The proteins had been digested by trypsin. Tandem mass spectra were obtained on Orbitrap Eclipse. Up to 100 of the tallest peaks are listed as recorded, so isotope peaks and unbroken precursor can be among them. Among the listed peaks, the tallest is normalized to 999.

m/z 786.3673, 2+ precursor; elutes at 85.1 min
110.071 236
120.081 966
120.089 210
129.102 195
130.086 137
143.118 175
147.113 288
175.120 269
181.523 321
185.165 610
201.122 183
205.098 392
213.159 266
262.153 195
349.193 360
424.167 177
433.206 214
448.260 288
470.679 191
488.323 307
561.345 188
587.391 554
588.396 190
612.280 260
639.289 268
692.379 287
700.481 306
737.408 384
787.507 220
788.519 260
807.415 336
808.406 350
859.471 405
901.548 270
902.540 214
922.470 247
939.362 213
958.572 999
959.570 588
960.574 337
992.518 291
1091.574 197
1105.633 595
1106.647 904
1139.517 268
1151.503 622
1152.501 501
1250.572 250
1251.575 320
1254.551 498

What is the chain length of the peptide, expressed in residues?
Peptide length = 14 residues.

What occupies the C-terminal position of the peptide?
It is lysine (K).

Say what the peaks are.
120.081: immonium F; 129.102: y1-H2O; 130.086: y1-NH3; 147.113: y1; 205.098: b2; 349.193: y3; 433.206: b4; 448.260: y4; 561.345: y5; 692.379: y6; 922.470: y8; 1139.517: y10; 1254.551: y11

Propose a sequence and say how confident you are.
FGLDGC(cam)ETMIVAMK
Reliability: very high, 99%
Likely co-fragmented peptide: VIC(cam)EHPPC(cam)SAVFGNSLVLLSR, 3+, precursor 785.74. Ions: 175.120: y1; 213.159: b2; 262.153: y2; 488.323: y4; 587.391: y5; 639.289: b5; 787.507: y7; 901.548: y8; 958.572: y9; 1105.633: y10; 1151.503: b10; 1250.572: b11